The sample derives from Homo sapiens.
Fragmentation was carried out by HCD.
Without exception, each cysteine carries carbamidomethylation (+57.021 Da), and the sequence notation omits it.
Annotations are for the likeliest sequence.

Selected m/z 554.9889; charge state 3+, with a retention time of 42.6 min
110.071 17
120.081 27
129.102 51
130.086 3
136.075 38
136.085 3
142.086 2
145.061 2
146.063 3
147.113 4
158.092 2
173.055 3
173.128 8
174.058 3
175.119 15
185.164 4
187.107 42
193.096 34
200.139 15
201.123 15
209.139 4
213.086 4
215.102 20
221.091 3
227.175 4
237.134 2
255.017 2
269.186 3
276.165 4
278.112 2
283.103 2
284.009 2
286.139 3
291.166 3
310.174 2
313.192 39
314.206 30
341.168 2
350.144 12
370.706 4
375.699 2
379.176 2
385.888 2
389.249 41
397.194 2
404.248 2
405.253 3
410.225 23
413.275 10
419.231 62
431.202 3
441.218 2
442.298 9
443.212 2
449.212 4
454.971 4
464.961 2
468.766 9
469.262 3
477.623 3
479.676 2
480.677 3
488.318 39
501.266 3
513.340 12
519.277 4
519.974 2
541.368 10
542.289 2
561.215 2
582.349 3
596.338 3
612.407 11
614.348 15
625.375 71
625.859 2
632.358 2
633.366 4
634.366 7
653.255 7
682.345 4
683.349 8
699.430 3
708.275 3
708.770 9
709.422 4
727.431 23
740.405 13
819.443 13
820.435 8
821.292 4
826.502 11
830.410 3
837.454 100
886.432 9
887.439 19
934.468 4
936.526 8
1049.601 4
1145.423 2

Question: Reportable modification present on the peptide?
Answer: Yes, it carries carbamylation on the N-terminus.

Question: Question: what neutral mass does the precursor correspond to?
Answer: Neutral mass = 3 × (m/z − 1.00728) = 1661.945 Da.

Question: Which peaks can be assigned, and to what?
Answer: 175.119 [y1], 276.165 [y2], 389.249 [y3], 488.318 [y4], 625.375 [y5], 313.192 [y5++], 740.405 [y6], 370.706 [y6++], 837.454 [y7], 419.231 [y7++], 936.526 [y8], 468.766 [y8++], 1049.601 [y9], 286.139 [b2], 501.266 [b4], 614.348 [b5], 727.431 [b6], 826.502 [b7], 158.092 [y1-NH3], 819.443 [y7-H2O], 820.435 [y7-NH3], 410.225 [y7-H2O++], 596.338 [b5-H2O], 709.422 [b6-H2O], 129.102 [a1], 173.128 [SL-CO internal], 201.123 [SL internal], 209.139 [HV-CO internal], 213.086 [PD internal], 227.175 [LL internal], 237.134 [HV internal], 314.206 [SLL internal], 350.144 [PDH internal], 413.275 [SLLV internal], 442.298 [KSLL internal], 449.212 [VPDH internal], 110.071 [immonium H]

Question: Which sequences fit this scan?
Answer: [Carbamyl]-IEKSLLVPDHVITR
Confidence: confident, 99%
Lower-ranked matches: nothing close

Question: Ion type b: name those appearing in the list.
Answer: b2, b4, b5, b6 and b7.

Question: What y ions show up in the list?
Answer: y1, y2, y3, y4, y5, y6, y7, y8 and y9.

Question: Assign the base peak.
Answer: For m/z 837.454, the assignment is y7: the last 7 residues (PDHVITR), charge 1+.